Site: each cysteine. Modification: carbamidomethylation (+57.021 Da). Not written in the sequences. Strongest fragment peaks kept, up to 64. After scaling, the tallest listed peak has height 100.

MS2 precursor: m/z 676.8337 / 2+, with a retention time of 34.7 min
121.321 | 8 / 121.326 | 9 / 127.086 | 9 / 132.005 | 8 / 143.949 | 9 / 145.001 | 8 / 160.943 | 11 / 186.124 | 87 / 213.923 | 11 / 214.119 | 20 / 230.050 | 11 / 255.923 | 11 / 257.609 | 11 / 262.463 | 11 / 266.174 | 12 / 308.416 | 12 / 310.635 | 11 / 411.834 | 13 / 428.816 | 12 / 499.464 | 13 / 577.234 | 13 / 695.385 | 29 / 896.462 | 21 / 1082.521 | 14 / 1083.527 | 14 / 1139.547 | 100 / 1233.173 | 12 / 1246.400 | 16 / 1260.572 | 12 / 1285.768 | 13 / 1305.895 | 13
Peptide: NVGDASNPLYFR
Assignment confidence: 0.90
Modifications: none
Molecular formula: C60H89N17O19
Monoisotopic mass: 1351.6521 Da
Error: +0.6 ppm
Bond coverage: 4 of 11
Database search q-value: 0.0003
Organism: Flavobacterium johnsoniae
Order taken from the database: N1-V2, D4-A5, S6-N7, P8-R12
Peak identities:
| m/z | ion |
|---|---|
| 1139.547 | y10+ |
| 186.124 | a2+ |
| 695.385 | y5+ |
| 896.462 | y7+ |
| 214.119 | b2+ |
| 1083.527 | y9+ iso1 |
| 1082.521 | y9+ |

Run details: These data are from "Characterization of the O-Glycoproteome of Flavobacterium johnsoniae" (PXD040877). The biological source of the sample is Flavobacterium johnsoniae UW101. Conditions of this sample: strain: UW101; extract: SDS-PAGE gel bands, trypsin digest. Digest: trypsin. Spectra were acquired on Orbitrap Fusion Lumos.